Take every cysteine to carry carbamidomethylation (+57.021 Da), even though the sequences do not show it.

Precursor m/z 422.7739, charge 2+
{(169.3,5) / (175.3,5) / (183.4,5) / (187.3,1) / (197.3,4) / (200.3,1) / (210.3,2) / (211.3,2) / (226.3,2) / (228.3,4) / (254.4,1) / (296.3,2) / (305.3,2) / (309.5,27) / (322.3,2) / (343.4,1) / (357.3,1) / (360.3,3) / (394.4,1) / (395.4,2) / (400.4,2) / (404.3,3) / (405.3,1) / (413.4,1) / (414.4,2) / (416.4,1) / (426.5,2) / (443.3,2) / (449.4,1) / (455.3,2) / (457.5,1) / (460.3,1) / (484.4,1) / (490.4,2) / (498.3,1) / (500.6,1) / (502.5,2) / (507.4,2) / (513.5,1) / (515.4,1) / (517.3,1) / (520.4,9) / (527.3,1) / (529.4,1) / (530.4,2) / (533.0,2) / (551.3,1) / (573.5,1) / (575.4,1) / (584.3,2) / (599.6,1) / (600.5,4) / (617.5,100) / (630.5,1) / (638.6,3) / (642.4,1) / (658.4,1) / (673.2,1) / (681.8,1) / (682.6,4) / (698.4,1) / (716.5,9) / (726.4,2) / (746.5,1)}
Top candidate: KVPVVFR, 95%
Modified residues: none | Monoisotopic mass: 843.5331 Da | Precursor mass error: +0.2 ppm | Backbone bonds with an ion: 5 of 6 | Source protein: S-formylglutathione hydrolase (ESD, A0A6J0TC16) | Position in protein: 247-253 | Order not fixed by the main ion series: none
Peak identities:
175.3  y1
322.3  y2
520.4  y4
617.5  y5
309.5  y5²⁺
716.5  y6
228.3  b2
404.3  y3-NH3
600.5  y5-NH3
210.3  b2-H2O

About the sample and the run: Sample organism: Pogona vitticeps. Proteolysis was carried out with trypsin. Run on Orbitrap Fusion Lumos. The fragment scans are low resolution (about ±0.5 m/z).